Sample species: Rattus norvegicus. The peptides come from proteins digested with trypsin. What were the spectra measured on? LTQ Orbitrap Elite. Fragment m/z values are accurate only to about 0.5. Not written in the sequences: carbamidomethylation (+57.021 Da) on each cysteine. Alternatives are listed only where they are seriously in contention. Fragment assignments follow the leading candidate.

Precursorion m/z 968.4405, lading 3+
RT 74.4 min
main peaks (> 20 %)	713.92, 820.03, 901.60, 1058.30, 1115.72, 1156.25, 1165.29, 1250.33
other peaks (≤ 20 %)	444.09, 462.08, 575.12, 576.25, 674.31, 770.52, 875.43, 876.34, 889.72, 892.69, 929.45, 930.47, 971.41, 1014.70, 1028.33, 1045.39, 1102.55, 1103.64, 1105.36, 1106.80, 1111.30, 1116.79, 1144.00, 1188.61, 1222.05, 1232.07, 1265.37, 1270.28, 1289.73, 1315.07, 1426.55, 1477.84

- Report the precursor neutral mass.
  Neutral mass: 2902.300 Da; formula: (m/z − 1.00728) × 3.

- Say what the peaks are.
  444.09 b4-H2O+, 462.08 b4+, 575.12 b5+, 576.25 b5+ isotope, 674.31 b6+, 713.92 y12++, 770.52 y13++, 820.03 y14++, 892.69 y15-H2O++ or y15-NH3++, 901.60 y15++, 929.45 y8+ or b16-H2O++, 971.41 b9-H2O+, 1014.70 y17++, 1028.33 y9+, 1058.30 y18++, 1102.55 b10+, 1103.64 b10+ isotope, 1106.80 y19-H2O++ or y19-NH3++, 1115.72 y19++, 1156.25 y20-H2O++, 1165.29 y20++, 1188.61 y10+, 1222.05 y21++, 1250.33 y22++, 1265.37 b11+, 1289.73 y11+, 1315.07 y23++, 1426.55 y12+, 1477.84 b13+

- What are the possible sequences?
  {"[Formyl]-SCEGLVDSLLYVIHTCVNTSDYDSK": "85%", "S[Formyl]CEGLVDSLLYVIHTCVNTSDYDSK": "5%"}

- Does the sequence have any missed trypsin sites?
  Count: 0.

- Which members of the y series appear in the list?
  y9, y10, y11, y12, y13, y14, y15, y17, y18, y19, y20, y21, y22 and y23.

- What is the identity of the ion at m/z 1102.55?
  The peak at m/z 1102.55 belongs to b10+, i.e. the first 10 residues (SCEGLVDSLL), charge 1+.

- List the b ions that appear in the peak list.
  b4, b5, b6, b10, b11 and b13.